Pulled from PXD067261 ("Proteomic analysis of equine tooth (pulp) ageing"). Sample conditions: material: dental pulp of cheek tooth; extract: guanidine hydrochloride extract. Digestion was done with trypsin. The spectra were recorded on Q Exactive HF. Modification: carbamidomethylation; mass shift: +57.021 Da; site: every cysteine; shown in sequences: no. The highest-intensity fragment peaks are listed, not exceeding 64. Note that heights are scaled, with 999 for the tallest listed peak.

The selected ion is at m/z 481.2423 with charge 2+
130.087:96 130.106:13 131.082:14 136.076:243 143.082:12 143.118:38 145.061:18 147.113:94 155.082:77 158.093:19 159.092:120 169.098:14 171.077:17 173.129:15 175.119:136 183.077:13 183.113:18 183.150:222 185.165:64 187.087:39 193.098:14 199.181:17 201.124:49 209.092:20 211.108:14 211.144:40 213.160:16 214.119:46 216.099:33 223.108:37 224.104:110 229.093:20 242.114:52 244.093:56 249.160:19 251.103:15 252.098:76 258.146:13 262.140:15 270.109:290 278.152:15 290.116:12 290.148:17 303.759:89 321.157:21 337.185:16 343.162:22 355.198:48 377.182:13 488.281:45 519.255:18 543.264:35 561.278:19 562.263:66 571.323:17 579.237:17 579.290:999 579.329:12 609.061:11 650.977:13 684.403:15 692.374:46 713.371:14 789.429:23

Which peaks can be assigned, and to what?
- y(5)+, 579.290
- b(3)+, 270.109
- imm(Y), 136.076
- int(PL-CO), 183.150
- y(1)+, 175.119
- int(GP), 155.082
- b(3)-H2O+, 252.098
- y(5)-NH3+, 562.263
- a(3)+, 242.114
- int(LPGS), 355.198
- y(6)+, 692.374
- int(PL), 211.144
- int(SY-CO), 223.108
- y(7)+, 789.429
- y(2)-NH3+, 321.157
- y(1)-NH3+, 158.093
- y(5)-H2O+, 561.278
- a(2)+, 145.061
- b(6)-H2O+, 519.255
- y(5)++, 290.148
- int(SY), 251.103

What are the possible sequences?
1. DGPLPGSYR, probability 99%

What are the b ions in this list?
b3.